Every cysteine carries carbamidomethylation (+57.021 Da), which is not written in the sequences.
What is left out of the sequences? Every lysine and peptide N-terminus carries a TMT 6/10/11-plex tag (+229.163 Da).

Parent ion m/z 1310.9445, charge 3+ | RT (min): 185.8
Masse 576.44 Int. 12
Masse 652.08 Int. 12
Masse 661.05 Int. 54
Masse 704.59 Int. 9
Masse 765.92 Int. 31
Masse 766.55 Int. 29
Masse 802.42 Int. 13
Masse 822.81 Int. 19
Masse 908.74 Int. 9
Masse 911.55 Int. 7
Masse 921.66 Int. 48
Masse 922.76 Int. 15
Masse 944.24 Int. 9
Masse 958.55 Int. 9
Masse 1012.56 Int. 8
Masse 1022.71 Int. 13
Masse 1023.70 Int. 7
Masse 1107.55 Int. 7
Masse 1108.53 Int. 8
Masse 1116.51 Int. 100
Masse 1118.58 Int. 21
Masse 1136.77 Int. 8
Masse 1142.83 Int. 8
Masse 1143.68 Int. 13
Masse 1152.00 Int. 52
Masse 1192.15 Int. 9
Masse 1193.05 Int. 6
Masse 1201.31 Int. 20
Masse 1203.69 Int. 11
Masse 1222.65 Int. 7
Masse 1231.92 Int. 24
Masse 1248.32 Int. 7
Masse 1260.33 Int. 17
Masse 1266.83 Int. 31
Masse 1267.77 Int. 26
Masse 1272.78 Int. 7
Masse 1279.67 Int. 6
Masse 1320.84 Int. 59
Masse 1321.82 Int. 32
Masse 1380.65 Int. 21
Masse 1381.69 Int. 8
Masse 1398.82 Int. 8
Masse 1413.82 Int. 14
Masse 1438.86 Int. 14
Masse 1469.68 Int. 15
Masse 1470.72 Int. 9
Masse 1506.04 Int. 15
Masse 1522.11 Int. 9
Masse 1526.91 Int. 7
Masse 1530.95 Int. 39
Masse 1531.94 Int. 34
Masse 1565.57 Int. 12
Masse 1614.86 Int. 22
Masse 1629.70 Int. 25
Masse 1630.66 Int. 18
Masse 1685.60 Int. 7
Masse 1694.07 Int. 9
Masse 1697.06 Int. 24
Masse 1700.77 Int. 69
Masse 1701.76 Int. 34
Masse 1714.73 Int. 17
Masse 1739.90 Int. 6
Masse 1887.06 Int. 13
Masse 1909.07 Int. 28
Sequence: CNPSNSS[+79.9663]PSSAACAPSCAGDLPLPSNTPTFSIK
Confidence: tentative, 55%
Next best: CNPSNS[+79.9663]SPSSAACAPSCAGDLPLPSNTPTFSIK - doubtful, 15%; CNPSNSSPS[+79.9663]SAACAPSCAGDLPLPSNTPTFSIK - doubtful, 10%; CNPSNSSPSS[+79.9663]AACAPSCAGDLPLPSNTPTFSIK - doubtful, 10%
Source protein: Denticleless protein homolog (DTL, Q9NZJ0); Position in protein: 438-470; Species: Homo sapiens
Peaks accounted for (best match):
- 576.44: y(3)
- 921.66: y(6)
- 1022.71: y(7)
- 1136.77: y(8)
- 1320.84: y(10)
- 661.05: y(10)++
- 1530.95: y(12)
- 765.92: y(12)++
- 822.81: y(13)++
- 908.74: y(15)++
- 1887.06: y(16)
- 944.24: y(16)++
- 1116.51: y(19)++
- 1231.92: y(21)++
- 1522.11: y(27)++
- 1565.57: y(28)++
- 1714.73: y(31)++
- 802.42: b(5)
- 1469.68: b(12)
- 1629.70: b(13)
- 1700.77: b(14)
- 1201.31: b(21)++
- 1506.04: b(27)++
- 1142.83: y(20)-H2O++
- 958.55: b(7)-H3PO4
- 1380.65: b(11)-H2O
- 1192.15: b(21)-H2O++
- 1152.00: y(20)++ or b(21)-H3PO4++
- 922.76: y(6) iso1
- 1023.70: y(7) iso1
- 1321.82: y(10) iso1
- 1470.72: b(12) iso1
- 1531.94: y(12) iso1
- 1630.66: b(13) iso1
- 1701.76: b(14) iso1

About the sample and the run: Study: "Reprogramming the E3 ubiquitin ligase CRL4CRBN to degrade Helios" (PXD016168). Biological source: Homo sapiens. Protease for the digest: trypsin. For these measurements the instrument was Orbitrap Fusion Lumos and fragmentation was done by CID. Fragments were measured at unit resolution, so match them within 0.5 m/z.